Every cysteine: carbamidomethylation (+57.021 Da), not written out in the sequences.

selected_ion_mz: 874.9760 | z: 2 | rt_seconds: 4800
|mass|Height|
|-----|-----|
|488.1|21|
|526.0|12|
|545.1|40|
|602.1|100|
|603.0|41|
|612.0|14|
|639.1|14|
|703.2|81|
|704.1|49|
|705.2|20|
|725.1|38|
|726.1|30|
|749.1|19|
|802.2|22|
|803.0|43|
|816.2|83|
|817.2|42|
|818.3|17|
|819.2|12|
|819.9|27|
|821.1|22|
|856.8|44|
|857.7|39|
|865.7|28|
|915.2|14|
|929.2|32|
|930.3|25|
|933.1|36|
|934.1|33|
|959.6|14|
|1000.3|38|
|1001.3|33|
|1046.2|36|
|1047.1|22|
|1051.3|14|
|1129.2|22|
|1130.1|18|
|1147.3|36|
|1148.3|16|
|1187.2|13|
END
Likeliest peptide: EYLDDIAILTGGTVIR
Posterior probability: 90%
PTMs: none; Elemental formula: C78H129N19O26; Monoisotopic mass: 1747.9356 Da; Precursor error: +1.0 ppm; Observed mass: 1747.937 Da
Matched peaks: 488.1 = y4, 545.1 = y5, 602.1 = y6, 703.2 = y7, 816.2 = y8, 929.2 = y9, 1000.3 = y10, 749.1 = b6, 933.1 = b8, 1046.2 = b9, 1147.3 = b10, 915.2 = b8-18, 1129.2 = b10-18, 865.7 = p-18(2+), 603.0 = y6 iso1, 704.1 = y7 iso1, 817.2 = y8 iso1, 1047.1 = b9 iso1, 1130.1 = b10-18 iso1, 1148.3 = b10 iso1

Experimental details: Untargeted LC-MS runs of samples labelled Opuntia (prickly pear cactus), in two groups coded E and EndoR that were acquired on different occasions. The digest was prepared with trypsin. The data were collected using CID fragmentation. The fragment scans are low resolution (about ±0.5 m/z).